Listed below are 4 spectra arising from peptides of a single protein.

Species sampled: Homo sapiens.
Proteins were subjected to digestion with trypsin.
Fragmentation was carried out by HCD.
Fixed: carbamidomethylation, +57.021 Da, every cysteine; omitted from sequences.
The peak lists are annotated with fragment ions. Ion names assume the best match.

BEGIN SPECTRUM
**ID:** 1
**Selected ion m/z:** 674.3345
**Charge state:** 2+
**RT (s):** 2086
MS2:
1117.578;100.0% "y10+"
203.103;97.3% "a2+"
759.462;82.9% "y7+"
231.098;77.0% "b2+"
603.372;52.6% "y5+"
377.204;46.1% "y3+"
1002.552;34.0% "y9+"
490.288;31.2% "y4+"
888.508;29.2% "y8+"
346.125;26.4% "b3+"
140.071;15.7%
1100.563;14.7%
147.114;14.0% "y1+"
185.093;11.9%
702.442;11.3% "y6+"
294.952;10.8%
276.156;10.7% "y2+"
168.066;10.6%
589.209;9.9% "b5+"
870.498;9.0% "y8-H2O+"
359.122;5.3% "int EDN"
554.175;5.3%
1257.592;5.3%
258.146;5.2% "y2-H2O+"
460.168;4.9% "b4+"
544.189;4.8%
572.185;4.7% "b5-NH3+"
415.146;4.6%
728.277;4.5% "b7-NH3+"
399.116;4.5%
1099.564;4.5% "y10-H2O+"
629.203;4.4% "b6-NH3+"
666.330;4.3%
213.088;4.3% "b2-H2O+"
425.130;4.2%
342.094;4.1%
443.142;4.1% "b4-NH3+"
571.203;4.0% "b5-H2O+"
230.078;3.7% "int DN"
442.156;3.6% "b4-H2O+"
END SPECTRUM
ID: TEDNEGVLLTEK
How sure: very strong
Close rivals: n/a

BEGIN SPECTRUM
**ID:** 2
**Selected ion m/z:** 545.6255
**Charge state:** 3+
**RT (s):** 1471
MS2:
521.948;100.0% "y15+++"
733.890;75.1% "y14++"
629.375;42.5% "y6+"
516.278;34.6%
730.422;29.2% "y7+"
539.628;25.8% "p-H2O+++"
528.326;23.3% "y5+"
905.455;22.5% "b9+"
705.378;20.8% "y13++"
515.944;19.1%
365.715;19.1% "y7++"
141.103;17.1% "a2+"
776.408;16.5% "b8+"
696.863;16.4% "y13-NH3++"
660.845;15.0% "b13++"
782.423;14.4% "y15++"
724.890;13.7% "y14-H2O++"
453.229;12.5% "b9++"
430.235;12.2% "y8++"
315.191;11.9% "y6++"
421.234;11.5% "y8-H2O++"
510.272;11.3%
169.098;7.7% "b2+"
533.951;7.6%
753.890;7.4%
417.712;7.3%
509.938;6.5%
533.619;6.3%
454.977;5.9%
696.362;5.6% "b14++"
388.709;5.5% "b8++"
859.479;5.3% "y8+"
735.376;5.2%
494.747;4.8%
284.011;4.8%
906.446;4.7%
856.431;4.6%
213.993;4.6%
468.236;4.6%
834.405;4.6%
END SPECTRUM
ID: APGPRPAEETTGRAPK
How sure: very strong
Close rivals: n/a

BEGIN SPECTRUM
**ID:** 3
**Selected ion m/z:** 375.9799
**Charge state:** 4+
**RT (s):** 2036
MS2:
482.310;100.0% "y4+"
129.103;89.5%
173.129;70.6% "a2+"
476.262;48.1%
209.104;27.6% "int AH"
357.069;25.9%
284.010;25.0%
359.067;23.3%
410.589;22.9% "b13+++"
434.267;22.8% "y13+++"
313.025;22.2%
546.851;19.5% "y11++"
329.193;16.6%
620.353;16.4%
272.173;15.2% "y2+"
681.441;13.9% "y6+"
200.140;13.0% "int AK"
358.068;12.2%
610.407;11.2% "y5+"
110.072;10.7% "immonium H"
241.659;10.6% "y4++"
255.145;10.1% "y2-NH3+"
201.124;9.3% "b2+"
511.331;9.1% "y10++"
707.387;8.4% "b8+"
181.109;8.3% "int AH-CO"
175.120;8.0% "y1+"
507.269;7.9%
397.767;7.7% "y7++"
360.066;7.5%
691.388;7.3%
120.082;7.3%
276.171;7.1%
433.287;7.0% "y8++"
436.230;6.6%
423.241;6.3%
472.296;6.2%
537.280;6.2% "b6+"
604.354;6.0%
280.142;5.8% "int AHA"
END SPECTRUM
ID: SLAHAGVALAKPLPR
How sure: very strong
Close rivals: n/a

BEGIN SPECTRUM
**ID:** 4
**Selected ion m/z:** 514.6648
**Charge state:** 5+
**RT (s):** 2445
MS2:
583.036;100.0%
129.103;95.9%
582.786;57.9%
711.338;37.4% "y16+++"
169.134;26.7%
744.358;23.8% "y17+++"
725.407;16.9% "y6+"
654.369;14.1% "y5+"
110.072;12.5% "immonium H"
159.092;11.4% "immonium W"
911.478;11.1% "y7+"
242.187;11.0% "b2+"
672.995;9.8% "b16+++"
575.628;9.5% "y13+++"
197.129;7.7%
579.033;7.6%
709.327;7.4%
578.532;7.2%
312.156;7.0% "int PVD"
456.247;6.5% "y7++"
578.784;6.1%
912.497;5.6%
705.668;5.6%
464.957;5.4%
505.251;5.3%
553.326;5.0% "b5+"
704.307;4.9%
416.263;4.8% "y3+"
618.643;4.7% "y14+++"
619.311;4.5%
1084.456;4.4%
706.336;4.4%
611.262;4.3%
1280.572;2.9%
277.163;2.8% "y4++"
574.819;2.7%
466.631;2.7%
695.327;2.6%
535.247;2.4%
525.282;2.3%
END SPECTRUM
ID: LKPVDYEYREEVHWATHQLR
How sure: very strong
Close rivals: n/a

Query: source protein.
Mitogen-activated protein kinase kinase kinase 14 (MAP3K14, Q99558).

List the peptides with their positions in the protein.
SLAHAGVALAKPLPR (153-167), TEDNEGVLLTEK (374-385), LKPVDYEYREEVHWATHQLR (386-405), APGPRPAEETTGRAPK (697-712).

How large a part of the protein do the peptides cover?
63 out of 947 residues (7%).